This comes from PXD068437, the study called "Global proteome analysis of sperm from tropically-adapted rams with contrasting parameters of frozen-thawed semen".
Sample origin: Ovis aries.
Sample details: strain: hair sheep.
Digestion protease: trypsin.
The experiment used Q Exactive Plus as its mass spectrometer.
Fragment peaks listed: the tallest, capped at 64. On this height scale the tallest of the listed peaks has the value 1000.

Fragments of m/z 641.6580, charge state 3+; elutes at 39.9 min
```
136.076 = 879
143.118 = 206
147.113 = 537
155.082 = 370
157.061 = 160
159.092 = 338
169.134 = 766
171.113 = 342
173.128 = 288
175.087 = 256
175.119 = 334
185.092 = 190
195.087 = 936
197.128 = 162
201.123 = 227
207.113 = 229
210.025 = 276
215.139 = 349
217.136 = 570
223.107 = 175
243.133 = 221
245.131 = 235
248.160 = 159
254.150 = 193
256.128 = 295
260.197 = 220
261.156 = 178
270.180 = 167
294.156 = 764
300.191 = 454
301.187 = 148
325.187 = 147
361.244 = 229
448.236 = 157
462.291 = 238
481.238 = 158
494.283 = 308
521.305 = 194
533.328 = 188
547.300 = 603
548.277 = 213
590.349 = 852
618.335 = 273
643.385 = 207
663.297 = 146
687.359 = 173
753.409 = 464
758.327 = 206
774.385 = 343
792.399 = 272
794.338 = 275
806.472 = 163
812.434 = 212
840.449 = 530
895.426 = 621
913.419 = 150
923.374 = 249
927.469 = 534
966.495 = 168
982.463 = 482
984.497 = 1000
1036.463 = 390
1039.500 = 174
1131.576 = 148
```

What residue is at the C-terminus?
K, lysine.

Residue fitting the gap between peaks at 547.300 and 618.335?
The residue matching the gap of 71.035 is alanine (A), residue mass 71.037.

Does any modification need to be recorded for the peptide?
No, nothing to report.

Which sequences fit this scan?
GHVPGVASSFGSSYGATTLK
Posterior probability: 99%

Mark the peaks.
mz,ion
147.113,y1
260.197,y2
361.244,y3
462.291,y4
533.328,y5
590.349,y6
753.409,y7
840.449,y8
927.469,y9
984.497,y10
1131.576,y11
195.087,b2
294.156,b3
547.300,b6
618.335,b7
792.399,b9
966.495,y10-H2O
687.359,b8-H2O
774.385,b9-H2O
143.118,int VA-CO
155.082,int PG
169.134,int VP-CO
171.113,int VA
197.128,int VP
215.139,int TL
254.150,int VPG
325.187,int PGVA
136.076,imm. Y

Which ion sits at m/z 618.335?
You are looking at b7 at m/z 618.335, which corresponds to the first 7 residues (GHVPGVA), charge 1+.

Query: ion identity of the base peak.
The ion at m/z 984.497 is y10, corresponding to the last 10 residues (GSSYGATTLK), charge 1+.

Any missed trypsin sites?
No, none.